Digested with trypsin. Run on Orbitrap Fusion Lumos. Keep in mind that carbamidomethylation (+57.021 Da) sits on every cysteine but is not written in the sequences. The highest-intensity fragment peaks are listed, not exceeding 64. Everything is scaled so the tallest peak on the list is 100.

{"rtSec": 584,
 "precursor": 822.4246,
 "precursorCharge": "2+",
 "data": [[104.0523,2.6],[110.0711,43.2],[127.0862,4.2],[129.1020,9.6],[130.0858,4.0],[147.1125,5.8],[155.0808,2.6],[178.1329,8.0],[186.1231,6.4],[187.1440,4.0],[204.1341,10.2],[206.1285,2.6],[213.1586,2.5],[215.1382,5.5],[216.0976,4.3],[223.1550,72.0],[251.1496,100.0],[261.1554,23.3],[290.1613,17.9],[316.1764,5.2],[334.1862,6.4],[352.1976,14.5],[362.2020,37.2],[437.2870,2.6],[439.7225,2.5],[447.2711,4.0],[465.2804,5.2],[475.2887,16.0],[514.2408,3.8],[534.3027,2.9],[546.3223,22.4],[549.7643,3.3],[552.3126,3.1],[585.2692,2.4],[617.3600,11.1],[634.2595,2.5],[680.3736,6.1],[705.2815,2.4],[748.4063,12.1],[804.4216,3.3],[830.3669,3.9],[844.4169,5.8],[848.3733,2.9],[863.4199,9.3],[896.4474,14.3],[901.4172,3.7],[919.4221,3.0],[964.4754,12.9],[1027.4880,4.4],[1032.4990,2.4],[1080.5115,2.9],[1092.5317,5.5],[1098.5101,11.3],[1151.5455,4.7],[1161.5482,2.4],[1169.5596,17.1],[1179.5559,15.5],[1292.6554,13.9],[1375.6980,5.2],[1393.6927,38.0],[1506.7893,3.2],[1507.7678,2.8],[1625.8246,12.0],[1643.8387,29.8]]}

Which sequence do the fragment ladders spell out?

Precursor m/z 822.4246 at 2+ works out to 1642.835 Da neutral mass.

y ions in order from the C-terminus, measured from water plus a proton (19.018):
y1 147.1125: +128.0947 = K
y2 204.1341: +57.0216 = G
y3 261.1554: +57.0213 = G
y4 362.2020: +101.0466 = T
y5 475.2887: +113.0867 = L/I
y6 546.3223: +71.0336 = A
y7 617.3600: +71.0377 = A
y8 748.4063: +131.0463 = M
y9 863.4199: +115.0136 = D
y10 964.4754: +101.0555 = T
y11 1092.5317: +128.0563 = Q
y12 1179.5559: +87.0242 = S
y13 1292.6554: +113.0995 = L/I
y14 1393.6927: +101.0373 = T
y15 1506.7893: +113.0966 = L/I
Intact peptide (MH+) less the final y ion: 137.05 = H

Start at 1.007 (a proton) and follow the b series from the N-terminus:
b2 251.1496: +250.1423 = a mass that would fit H + L/I
b3 352.1976: +101.0480 = T
b4 465.2804: +113.0828 = L/I
b5 552.3126: +87.0322 = S
b6 680.3736: +128.0610 = Q
b8 896.4474: +216.0738 = a mass that would fit D + T, or E + S
b9 1027.4880: +131.0406 = M
b10 1098.5101: +71.0221 = A
b11 1169.5596: +71.0495 = A

HLTLSQTDMAALTGGK matches; calculated mass 1642.835 Da. These steps cannot tell L from I.

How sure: confident, 99%
Peak annotations: 104.0523 imm. M; 110.0711 imm. H; 129.1020 y1-H2O; 130.0858 y1-NH3; 147.1125 y1; 186.1231 y2-H2O; 187.1440 internal LT-CO; 204.1341 y2; 215.1382 internal LT; 216.0976 internal SQ; 223.1550 a2; 251.1496 b2; 261.1554 y3; 334.1862 b3-H2O; 352.1976 b3; 362.2020 y4; 437.2870 a4; 439.7225 b8-H2O^2+; 447.2711 b4-H2O; 465.2804 b4; 475.2887 y5; 514.2408 b9^2+; 534.3027 b5-H2O; 546.3223 y6; 549.7643 b10^2+; 552.3126 b5; 617.3600 y7; 680.3736 b6; 748.4063 y8; 863.4199 y9; 896.4474 b8; 964.4754 y10; 1027.4880 b9; 1080.5115 b10-H2O; 1092.5317 y11; 1098.5101 b10; 1151.5455 b11-H2O; 1161.5482 y12-H2O; 1169.5596 b11; 1179.5559 y12; 1292.6554 y13; 1375.6980 y14-H2O; 1393.6927 y14; 1506.7893 y15; 1643.8387 parent